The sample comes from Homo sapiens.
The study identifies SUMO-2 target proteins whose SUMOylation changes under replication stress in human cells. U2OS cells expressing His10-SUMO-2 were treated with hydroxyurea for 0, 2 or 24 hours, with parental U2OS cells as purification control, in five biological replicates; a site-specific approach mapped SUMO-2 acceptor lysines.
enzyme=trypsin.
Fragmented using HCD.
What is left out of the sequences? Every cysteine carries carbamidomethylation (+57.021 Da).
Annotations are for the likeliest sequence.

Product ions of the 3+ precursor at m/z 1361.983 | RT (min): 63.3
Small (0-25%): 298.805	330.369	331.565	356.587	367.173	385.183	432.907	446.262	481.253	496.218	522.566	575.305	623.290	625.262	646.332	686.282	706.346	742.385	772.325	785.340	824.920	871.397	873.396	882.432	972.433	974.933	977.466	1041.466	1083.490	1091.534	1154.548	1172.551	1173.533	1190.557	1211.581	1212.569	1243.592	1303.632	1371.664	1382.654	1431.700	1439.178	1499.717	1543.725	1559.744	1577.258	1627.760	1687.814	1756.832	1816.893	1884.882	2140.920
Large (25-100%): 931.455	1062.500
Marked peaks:
446.262 y4
575.305 y5
706.346 y6
931.455 y8
1062.500 y9
1190.557 y10
1303.632 y11
1431.700 y12
1559.744 y13
1687.814 y14
367.173 b3
496.218 b4
625.262 b5
772.325 b6
871.397 b7
972.433 b8
1172.551 b10
1243.592 b11
1371.664 b12
1499.717 b13
1627.760 b14
1173.533 y10-NH3
1091.534 y18-H2O^2
1041.466 b9-H2O
1154.548 b10-H2O
385.183 internal QQQ
686.282 internal PQMEAE
Call: TQHEEFVTSLAQQQQQQQQQQQQLQMPQMEAEVK with an M+1 precursor - 0.50 or TQHEEFVTSLAQQQQ[Deamidated]QQQQQQQQLQMPQMEAEVK - 0.20 or TQHEEFVTSLAQQQQQ[Deamidated]QQQQQQQLQMPQMEAEVK - 0.05